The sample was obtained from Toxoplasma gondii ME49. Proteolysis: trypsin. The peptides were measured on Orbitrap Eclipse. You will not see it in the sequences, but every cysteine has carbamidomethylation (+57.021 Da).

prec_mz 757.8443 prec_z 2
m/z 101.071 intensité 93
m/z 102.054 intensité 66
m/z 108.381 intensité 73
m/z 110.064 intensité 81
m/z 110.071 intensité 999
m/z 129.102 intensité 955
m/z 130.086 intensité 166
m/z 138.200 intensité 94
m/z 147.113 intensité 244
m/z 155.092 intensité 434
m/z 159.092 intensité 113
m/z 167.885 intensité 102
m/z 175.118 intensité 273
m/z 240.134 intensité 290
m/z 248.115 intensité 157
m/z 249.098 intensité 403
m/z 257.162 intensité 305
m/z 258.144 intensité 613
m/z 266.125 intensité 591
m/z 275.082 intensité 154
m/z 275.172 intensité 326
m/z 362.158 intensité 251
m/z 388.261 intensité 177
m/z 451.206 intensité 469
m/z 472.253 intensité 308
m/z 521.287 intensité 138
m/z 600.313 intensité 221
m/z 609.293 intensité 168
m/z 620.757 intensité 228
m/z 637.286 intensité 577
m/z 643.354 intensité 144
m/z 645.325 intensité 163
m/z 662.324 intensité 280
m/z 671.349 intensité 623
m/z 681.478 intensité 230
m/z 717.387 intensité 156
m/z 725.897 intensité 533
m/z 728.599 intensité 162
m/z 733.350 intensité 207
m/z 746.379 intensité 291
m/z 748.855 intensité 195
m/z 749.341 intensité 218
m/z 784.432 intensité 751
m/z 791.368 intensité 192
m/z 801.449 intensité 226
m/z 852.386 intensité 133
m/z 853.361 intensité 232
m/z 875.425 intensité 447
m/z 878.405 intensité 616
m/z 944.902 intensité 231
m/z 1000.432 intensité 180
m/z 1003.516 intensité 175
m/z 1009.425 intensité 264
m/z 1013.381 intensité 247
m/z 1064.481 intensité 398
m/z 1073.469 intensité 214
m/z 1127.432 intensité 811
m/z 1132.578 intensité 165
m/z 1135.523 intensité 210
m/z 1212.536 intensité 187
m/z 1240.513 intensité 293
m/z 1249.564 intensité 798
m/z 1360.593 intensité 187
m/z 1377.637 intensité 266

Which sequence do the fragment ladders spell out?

The 2+ precursor at m/z 757.8443 corresponds to a neutral mass of 1513.674 Da.

y ladder from the C-terminus, baseline water + proton = 19.018:
y1 147.113: +128.095 = K
y2 275.172: +128.059 = Q
y3 388.261: +113.089 = L/I
y5 662.324: +274.063 = a gap, perhaps C(+57.02) + N
y6 791.368: +129.044 = E
y7 878.405: +87.037 = S
y8 1064.481: +186.076 = W
y9 1135.523: +71.042 = A
y10 1249.564: +114.041 = N
y11 1377.637: +128.073 = Q
Step from the last y ion to MH+: 137.04 = H

b fragments, read from the N-terminus, starting with one proton (1.007):
b2 266.125: +265.118 = a gap, perhaps H + Q
b4 451.206: +185.081 = a gap, perhaps A + N, or G + Q
b5 637.286: +186.080 = W
b7 853.361: +216.075 = a gap, perhaps D + T, or E + S
b8 1013.381: +160.020 = C(+57.02)
b9 1127.432: +114.051 = N
b10 1240.513: +113.081 = L/I
What remains between the final b ion and the whole peptide (MH+, less water)? 256.16 = a gap, perhaps K + Q

Matched to HQNAWSECNIQK, 1513.673 Da calc. Caveat: nothing in these steps tells L from I.

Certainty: almost certain
Fragment assignments: 101.07 (immonium Q), 102.05 (immonium E), 110.07 (immonium H), 129.10 (y1-H2O), 130.09 (y1-NH3), 147.11 (y1), 159.09 (immonium W), 248.12 (b2-H2O), 249.10 (b2-NH3), 257.16 (y2-H2O), 258.14 (y2-NH3), 266.13 (b2), 275.08 (int(CN)), 275.17 (y2), 362.16 (b3-H2O), 388.26 (y3), 451.21 (b4), 609.29 (a5), 620.76 (b10 2+), 637.29 (b5), 662.32 (y5), 749.34 (precursor-NH3 2+), 791.37 (y6), 853.36 (b7), 878.41 (y7), 1013.38 (b8), 1064.48 (y8), 1127.43 (b9), 1135.52 (y9), 1240.51 (b10), 1249.56 (y10), 1360.59 (y11-NH3), 1377.64 (y11)